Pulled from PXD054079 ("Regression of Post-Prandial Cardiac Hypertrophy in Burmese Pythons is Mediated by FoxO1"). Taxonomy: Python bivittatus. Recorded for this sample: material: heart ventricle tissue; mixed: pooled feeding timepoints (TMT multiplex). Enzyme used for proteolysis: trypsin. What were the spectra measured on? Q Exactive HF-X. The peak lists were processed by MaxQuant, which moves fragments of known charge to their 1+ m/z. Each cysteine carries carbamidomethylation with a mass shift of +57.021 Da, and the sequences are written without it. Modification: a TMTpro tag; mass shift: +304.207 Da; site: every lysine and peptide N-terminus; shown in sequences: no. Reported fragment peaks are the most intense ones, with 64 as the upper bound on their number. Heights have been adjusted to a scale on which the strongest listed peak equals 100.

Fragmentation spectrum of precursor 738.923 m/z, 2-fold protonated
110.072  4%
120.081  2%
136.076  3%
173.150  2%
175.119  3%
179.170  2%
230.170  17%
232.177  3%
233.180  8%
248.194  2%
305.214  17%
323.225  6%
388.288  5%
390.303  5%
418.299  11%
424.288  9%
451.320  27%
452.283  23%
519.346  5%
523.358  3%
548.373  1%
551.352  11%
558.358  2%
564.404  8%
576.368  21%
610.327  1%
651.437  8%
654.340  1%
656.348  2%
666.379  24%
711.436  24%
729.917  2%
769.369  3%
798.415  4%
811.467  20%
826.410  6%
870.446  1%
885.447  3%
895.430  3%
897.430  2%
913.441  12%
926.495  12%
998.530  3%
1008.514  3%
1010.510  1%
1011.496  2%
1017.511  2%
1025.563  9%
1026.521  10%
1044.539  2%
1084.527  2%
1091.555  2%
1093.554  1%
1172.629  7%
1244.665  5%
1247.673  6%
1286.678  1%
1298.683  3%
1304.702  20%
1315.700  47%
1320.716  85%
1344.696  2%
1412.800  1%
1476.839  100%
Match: FVDCSLK
Certainty: confident
Modifications: only the fixed ones; Chemical formula: C54[13C]14H111N11[15N]4O18S; Calculated monoisotopic mass: 1475.8303 Da; Matched intensity: 49%; Cleavages seen: 6 of 6; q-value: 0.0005; Observed mass: 1475.831 Da
Identified fragments:
110.072  4% = ?
120.081  2% = immonium F
136.076  3% = ?
173.150  2% = ?
175.119  3% = ?
179.170  2% = ?
230.170  17% = ?
232.177  3% = ?
233.180  8% = ?
248.194  2% = ?
305.214  17% = tag ion
323.225  6% = ?
388.288  5% = ?
390.303  5% = ?
418.299  11% = ?
424.288  9% = a1
451.320  27% = y1
452.283  23% = b1
519.346  5% = ?
523.358  3% = a2
548.373  1% = ?
551.352  11% = b2
558.358  2% = ?
564.404  8% = y2
576.368  21% = ?
610.327  1% = ?
651.437  8% = y3
654.340  1% = ?
656.348  2% = ?
666.379  24% = b3
711.436  24% = ?
729.917  2% = p-H2O++
769.369  3% = ?
798.415  4% = a4
811.467  20% = y4
826.410  6% = b4
870.446  1% = ?
885.447  3% = a5
895.430  3% = b5-H2O
897.430  2% = ?
913.441  12% = b5
926.495  12% = y5
998.530  3% = a6
1008.514  3% = b6-H2O
1010.510  1% = ?
1011.496  2% = ?
1017.511  2% = ?
1025.563  9% = y6
1026.521  10% = b6
1044.539  2% = ?
1084.527  2% = ?
1091.555  2% = ?
1093.554  1% = ?
1172.629  7% = ?
1244.665  5% = ?
1247.673  6% = ?
1286.678  1% = ?
1298.683  3% = ?
1304.702  20% = ?
1315.700  47% = ?
1320.716  85% = ?
1344.696  2% = ?
1412.800  1% = ?
1476.839  100% = p